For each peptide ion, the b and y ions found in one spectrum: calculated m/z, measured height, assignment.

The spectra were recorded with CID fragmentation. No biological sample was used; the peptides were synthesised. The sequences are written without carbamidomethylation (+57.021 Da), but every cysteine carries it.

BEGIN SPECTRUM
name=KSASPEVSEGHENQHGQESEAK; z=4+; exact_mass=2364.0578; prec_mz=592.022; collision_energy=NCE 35
m/z,Relative intensity,Ion
218.150,0.21,y2+
295.807,0.01,y8+++
374.203,0.01,b4+
434.225,0.05,y4+
443.207,0.04,y8++
465.208,0.05,y12+++
484.215,0.13,y13+++
527.229,0.03,y14+++
539.913,0.08,b15+++
555.265,0.05,b11++
556.240,0.17,y15+++
558.920,0.05,b16+++
563.267,0.04,y5+
564.257,0.08,y10++
600.299,0.08,b6+
601.607,0.03,b17+++
619.786,0.07,b12++
628.779,0.04,y11++
632.277,0.02,y17+++
644.621,0.10,b18+++
664.628,0.63,y18+++
673.631,0.04,b19+++
676.807,0.04,b13++
691.326,0.04,y6+
693.638,0.31,y19+++
697.308,0.12,y12++
699.367,0.07,b7+
717.318,1.00,y20+++
725.819,0.24,y13++
740.325,0.09,b21+++
740.837,0.44,b14++
746.328,0.61,y21+++
748.347,0.23,y7+
786.399,0.03,b8+
790.340,0.09,y14++
809.366,0.04,b15++
833.856,0.35,y15++
837.877,0.02,b16++
883.390,0.14,y16++
885.406,0.03,y8+
915.442,0.04,b9+
947.912,0.04,y17++
966.428,0.03,b18++
972.463,0.01,b10+
996.438,0.25,y18++
1039.954,0.03,y19++
END SPECTRUM

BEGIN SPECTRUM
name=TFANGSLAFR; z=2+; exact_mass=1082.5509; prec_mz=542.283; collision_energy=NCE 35
m/z,Relative intensity,Ion
175.119,0.02,y1+
249.123,0.34,b2+
320.160,0.11,b3+
322.187,0.11,y2+
393.224,0.16,y3+
418.225,0.03,y8++
434.203,0.09,b4+
491.225,0.07,b5+
506.309,0.11,y4+
578.257,0.01,b6+
593.341,0.10,y5+
650.362,0.26,y6+
691.341,0.03,b7+
762.378,0.03,b8+
764.405,0.33,y7+
835.442,1.00,y8+
909.446,0.02,b9+
END SPECTRUM

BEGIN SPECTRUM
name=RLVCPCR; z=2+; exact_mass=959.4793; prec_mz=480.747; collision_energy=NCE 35
m/z,Relative intensity,Ion
175.119,0.39,y1+
265.149,0.05,b4++
270.192,0.15,b2+
296.620,0.03,y4++
335.150,0.02,y2+
346.154,0.07,y5++
369.261,0.33,b3+
393.691,0.14,b6++
402.696,0.35,y6++
432.202,0.60,y3+
529.292,1.00,b4+
592.233,0.31,y4+
626.344,0.09,b5+
691.301,0.44,y5+
786.375,0.79,b6+
804.385,0.70,y6+
END SPECTRUM

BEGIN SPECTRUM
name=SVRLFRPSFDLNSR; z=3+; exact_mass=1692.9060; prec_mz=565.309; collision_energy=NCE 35
m/z,Relative intensity,Ion
175.119,0.01,y1+
187.108,0.01,b2+
245.143,0.01,y4++
262.151,0.02,y2+
343.209,0.04,b3+
376.194,0.03,y3+
380.235,0.19,b6++
428.761,0.02,b7++
456.293,0.04,b4+
468.233,0.06,y8++
472.277,0.05,b8++
489.278,0.40,y4+
545.811,0.12,b9++
603.361,1.00,b5+
604.305,0.17,y5+
619.817,0.07,y10++
659.867,0.06,b11++
676.359,0.14,y11++
716.888,0.22,b12++
751.373,0.12,y6+
759.462,0.02,b6+
760.404,0.15,b13++
838.405,0.04,y7+
935.458,0.17,y8+
END SPECTRUM

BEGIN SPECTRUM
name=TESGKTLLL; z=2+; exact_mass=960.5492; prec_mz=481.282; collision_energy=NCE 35
m/z,Relative intensity,Ion
231.098,0.44,b2+
245.186,0.06,y2+
318.130,0.04,b3+
415.735,0.23,b8++
430.758,0.01,y8++
459.318,0.03,y4+
503.246,0.02,b5+
587.413,0.02,y5+
644.434,0.08,y6+
717.378,0.10,b7+
731.466,1.00,y7+
830.462,0.29,b8+
END SPECTRUM

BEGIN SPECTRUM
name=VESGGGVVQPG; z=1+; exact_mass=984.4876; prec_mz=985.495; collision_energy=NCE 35
m/z,Relative intensity,Ion
487.215,0.02,b6+
586.283,0.11,b7+
670.352,0.01,y8+
685.352,0.17,b8+
757.384,0.03,y9+
813.410,1.00,b9+
910.463,0.02,b10+
END SPECTRUM

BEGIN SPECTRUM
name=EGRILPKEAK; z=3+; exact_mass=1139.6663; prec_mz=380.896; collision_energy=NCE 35
m/z,Relative intensity,Ion
147.113,0.06,y1+
218.150,0.81,y2+
286.674,0.50,y5++
347.193,0.12,y3+
397.748,0.12,b7++
456.257,0.06,b4+
462.269,1.00,b8++
475.287,0.12,y4+
497.788,0.19,b9++
569.341,0.44,b5+
572.340,0.56,y5+
END SPECTRUM

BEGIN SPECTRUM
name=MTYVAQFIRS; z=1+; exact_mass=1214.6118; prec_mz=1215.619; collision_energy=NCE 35
m/z,Relative intensity,Ion
375.235,0.01,y3+
396.159,0.03,b3+
495.227,0.04,b4+
522.303,0.05,y4+
566.264,0.04,b5+
650.362,0.04,y5+
694.323,0.06,b6+
721.399,0.07,y6+
820.468,0.05,y7+
841.391,0.14,b7+
954.475,0.08,b8+
983.531,0.11,y8+
1084.579,0.06,y9+
1110.576,1.00,b9+
END SPECTRUM

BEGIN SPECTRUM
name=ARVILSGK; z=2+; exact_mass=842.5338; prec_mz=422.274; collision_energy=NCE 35
m/z,Relative intensity,Ion
147.113,0.25,y1+
204.134,0.30,y2+
228.146,0.13,b2+
259.171,0.03,y5++
291.166,0.43,y3+
320.711,0.05,b6++
327.214,0.12,b3+
349.221,0.07,b7++
386.756,0.20,y7++
404.250,0.83,y4+
440.298,0.33,b4+
517.334,0.12,y5+
553.382,0.78,b5+
616.403,0.43,y6+
640.414,0.62,b6+
697.436,1.00,b7+
END SPECTRUM

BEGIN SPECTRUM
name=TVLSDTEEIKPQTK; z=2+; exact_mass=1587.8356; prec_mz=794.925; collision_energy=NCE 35
m/z,Relative intensity,Ion
248.160,0.04,y2+
314.207,0.04,b3+
401.239,0.01,b4+
473.272,0.89,y4+
486.772,0.01,y8++
516.266,0.05,b5+
537.295,0.06,y9++
594.809,0.03,y10++
601.367,0.50,y5+
617.314,0.04,b6+
638.325,0.27,y11++
671.348,0.01,b12++
694.867,1.00,y12++
714.451,0.27,y6+
721.872,0.01,b13++
744.401,0.06,y13++
746.357,0.05,b7+
843.493,0.21,y7+
875.399,0.19,b8+
972.536,0.17,y8+
988.483,0.22,b9+
1073.584,0.27,y9+
1116.578,0.06,b10+
1188.611,0.14,y10+
1275.643,0.27,y11+
1341.690,0.03,b12+
1388.727,0.15,y12+
1442.737,0.04,b13+
END SPECTRUM

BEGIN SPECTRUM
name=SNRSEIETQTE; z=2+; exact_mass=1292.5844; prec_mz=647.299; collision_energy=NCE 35
m/z,Relative intensity,Ion
249.108,0.15,y2+
358.183,0.04,b3+
377.167,0.06,y3+
445.215,0.02,b4+
459.220,0.03,b8++
478.214,0.17,y4+
523.249,0.20,b9++
546.762,0.02,y9++
574.258,1.00,b5+
603.784,0.05,y10++
607.257,0.22,y5+
687.342,0.40,b6+
720.341,0.06,y6+
816.385,0.48,b7+
849.384,0.02,y7+
917.432,0.22,b8+
936.416,0.04,y8+
1045.491,0.50,b9+
1092.517,0.01,y9+
1146.539,0.04,b10+
END SPECTRUM

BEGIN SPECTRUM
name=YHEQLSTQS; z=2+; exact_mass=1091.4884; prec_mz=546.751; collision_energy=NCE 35
m/z,Relative intensity,Ion
234.108,0.12,y2+
301.130,0.06,b2+
335.156,0.19,y3+
336.161,0.03,b5++
379.677,0.02,b6++
422.188,0.41,y4+
430.172,0.16,b3+
465.220,0.02,y8++
494.230,1.00,b8++
535.272,0.08,y5+
558.231,0.13,b4+
663.331,0.02,y6+
671.315,0.74,b5+
758.347,0.39,b6+
792.373,0.03,y7+
859.394,0.19,b7+
987.453,0.07,b8+
END SPECTRUM